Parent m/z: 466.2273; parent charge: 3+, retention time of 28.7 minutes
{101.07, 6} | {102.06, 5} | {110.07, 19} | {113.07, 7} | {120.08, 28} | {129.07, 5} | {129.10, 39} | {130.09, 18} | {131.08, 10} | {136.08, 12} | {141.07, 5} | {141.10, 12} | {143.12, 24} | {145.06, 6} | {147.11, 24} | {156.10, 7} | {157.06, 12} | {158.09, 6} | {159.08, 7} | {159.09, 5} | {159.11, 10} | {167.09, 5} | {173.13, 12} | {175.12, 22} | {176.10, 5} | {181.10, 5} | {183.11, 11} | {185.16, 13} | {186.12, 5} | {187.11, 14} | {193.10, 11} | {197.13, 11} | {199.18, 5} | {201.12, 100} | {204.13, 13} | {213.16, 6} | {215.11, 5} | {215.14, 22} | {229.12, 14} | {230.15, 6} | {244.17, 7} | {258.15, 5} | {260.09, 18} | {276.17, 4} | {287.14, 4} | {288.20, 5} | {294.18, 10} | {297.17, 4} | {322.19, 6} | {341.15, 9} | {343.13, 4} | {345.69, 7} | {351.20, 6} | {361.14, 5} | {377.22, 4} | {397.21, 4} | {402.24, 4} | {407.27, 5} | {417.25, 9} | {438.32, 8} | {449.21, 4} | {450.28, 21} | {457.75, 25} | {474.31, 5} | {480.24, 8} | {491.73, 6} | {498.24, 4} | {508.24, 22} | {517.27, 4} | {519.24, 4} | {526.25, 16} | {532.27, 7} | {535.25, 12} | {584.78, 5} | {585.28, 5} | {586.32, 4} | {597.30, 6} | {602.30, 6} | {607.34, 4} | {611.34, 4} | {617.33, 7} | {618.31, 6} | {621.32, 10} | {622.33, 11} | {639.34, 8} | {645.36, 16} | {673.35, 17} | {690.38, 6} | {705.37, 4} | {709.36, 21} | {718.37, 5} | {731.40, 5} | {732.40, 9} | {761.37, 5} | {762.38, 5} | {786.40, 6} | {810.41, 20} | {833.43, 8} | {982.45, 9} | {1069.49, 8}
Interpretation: DIVSD[Carbamidomethyl]TSGDFRK
P(correct): 90%
Molecular formula: C58H93N17O23 | Calculated monoisotopic mass: 1395.6630 Da | Explained intensity: 37% | Order taken from the database: D1-I2, G8-D9, F10-R11
Annotation:
imm F: 120.08
y(1)-H2O: 129.10
y(1)-NH3: 130.09
y(1): 147.11
a(2): 201.12
b(2): 229.12
int SGD: 260.09
int SD[Carbamidomethyl]T-H2O: 343.13
int SD[Carbamidomethyl]T: 361.14
b(4)-H2O: 397.21
y(3): 450.28
y(8)++: 491.73
y(9)-H2O++: 526.25
y(9)++: 535.25
y(10)++: 584.78
y(10)++ iso1: 585.28
y(5): 622.33
y(6): 709.36
y(7): 810.41
y(8): 982.45
y(9): 1069.49

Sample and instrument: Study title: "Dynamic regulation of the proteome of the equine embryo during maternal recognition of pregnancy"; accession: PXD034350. Source species: Equus caballus. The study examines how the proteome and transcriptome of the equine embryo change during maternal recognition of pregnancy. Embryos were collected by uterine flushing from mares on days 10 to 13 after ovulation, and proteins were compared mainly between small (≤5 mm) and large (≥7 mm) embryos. Sample details: material: embryo (conceptus). Protein digestion was performed with trypsin. Instrument used: Q Exactive HF. Fragmentation used: HCD.